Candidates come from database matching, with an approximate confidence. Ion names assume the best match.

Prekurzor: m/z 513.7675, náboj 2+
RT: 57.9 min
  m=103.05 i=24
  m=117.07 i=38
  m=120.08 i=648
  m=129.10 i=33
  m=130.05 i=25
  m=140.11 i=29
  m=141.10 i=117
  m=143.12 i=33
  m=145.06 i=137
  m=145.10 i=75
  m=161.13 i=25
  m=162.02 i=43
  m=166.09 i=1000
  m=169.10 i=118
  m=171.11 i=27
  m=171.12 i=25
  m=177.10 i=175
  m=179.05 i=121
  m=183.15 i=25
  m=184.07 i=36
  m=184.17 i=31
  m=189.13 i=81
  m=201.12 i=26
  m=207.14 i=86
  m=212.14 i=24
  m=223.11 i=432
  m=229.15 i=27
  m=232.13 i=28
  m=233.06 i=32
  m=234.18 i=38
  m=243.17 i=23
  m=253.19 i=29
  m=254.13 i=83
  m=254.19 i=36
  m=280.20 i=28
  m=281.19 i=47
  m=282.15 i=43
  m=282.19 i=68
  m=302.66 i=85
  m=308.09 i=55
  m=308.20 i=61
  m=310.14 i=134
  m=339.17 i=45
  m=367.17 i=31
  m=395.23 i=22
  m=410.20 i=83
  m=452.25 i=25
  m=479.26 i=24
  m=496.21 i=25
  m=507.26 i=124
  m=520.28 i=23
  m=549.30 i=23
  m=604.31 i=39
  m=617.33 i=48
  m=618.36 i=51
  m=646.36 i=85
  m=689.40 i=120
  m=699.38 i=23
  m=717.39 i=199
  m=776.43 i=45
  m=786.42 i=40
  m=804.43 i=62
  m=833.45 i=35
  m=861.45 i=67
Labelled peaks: y(1) = 166.09 | y(2) = 223.11 | y(3) = 310.14 | y(5) = 520.28 | y(6) = 617.33 | b(2) = 169.10 | b(5) = 410.20 | b(6) = 507.26 | b(7) = 604.31 | b(8) = 717.39 | b(9) = 804.43 | b(10) = 861.45 | b(8)-H2O = 699.38 | b(9)-H2O = 786.42 | a(2) = 141.10 | a(6) = 479.26 | a(8) = 689.40 | a(9) = 776.43 | a(10) = 833.45 | internal SG-CO = 117.07 | internal SG = 145.06 | internal IS = 201.12 | internal PPS = 282.15 | internal PPI = 308.20 | internal PPSG = 339.17 | internal PPIS = 395.23 | internal PPISG = 452.25 | internal PSGPPI = 549.30 | Imm-F = 120.08
Plausible peptides: {"APPSGPPISGF": "confident"}
Chemical formula: C48H71N11O14
Theoretical neutral mass: 1025.5182 Da
Explained intensity: 69%
Bonds covered: 7 of 10
From protein: Protein PRRC1 (Prrc1, Q3UPH1)
Position in protein: 121-131
Precursor neutral mass: 1025.520 Da

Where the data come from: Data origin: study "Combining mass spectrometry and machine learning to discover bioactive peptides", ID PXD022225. organism=Mus musculus. Enzyme field: none; sample not digested. Acquired with HCD fragmentation.